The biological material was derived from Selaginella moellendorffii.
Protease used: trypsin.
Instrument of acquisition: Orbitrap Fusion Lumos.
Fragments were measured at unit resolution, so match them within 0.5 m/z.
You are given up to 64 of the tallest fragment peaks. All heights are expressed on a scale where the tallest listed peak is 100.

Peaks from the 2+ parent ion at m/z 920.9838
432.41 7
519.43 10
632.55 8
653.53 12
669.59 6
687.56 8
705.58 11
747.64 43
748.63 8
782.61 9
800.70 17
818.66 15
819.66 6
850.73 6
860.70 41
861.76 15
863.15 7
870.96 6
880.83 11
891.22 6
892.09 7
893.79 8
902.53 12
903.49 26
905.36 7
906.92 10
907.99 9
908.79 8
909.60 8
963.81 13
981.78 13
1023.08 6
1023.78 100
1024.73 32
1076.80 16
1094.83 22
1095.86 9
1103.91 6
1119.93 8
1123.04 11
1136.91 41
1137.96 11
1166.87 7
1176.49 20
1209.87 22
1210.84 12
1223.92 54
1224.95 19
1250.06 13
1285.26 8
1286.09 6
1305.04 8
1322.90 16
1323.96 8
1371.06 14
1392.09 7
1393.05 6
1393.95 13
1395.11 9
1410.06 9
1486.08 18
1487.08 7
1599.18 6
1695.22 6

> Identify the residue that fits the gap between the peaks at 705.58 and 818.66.
Peak-to-peak difference 113.08; matches leucine or isoleucine (L/I), residue mass 113.08.

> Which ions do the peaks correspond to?
432.41 -> y4, 519.43 -> y5, 632.55 -> y6, 747.64 -> y7, 860.70 -> y8, 1023.78 -> y9, 1136.91 -> y10, 1223.92 -> y11, 1371.06 -> y12, 1486.08 -> y13, 1599.18 -> y14, 705.58 -> b6, 818.66 -> b7, 981.78 -> b8, 1094.83 -> b9, 1209.87 -> b10, 1322.90 -> b11, 1410.06 -> b12, 1119.93 -> y10-NH3, 687.56 -> b6-H2O, 800.70 -> b7-H2O, 963.81 -> b8-H2O, 1076.80 -> b9-H2O, 1392.09 -> b12-H2O, 748.63 -> y7+i, 819.66 -> b7+i, 861.76 -> y8+i, 1024.73 -> y9+i, 1095.86 -> b9+i, 1137.96 -> y10+i, 1210.84 -> b10+i, 1224.95 -> y11+i, 1323.96 -> b11+i, 1393.05 -> b12-H2O+i, 1487.08 -> y13+i

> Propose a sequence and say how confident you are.
ELLDFSIYLDISDAVK
Assignment confidence: 99%

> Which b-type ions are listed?
b6, b7, b8, b9, b10, b11 and b12.

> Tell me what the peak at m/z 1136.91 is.
The peak at m/z 1136.91 comes from y10, that is, the last 10 residues (IYLDISDAVK), charge 1+.

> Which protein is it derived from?
Phosphoribulokinase (SELMODRAFT_182694, D8SU48), residues 216 to 231 (not unique: other genes encoding it, 1).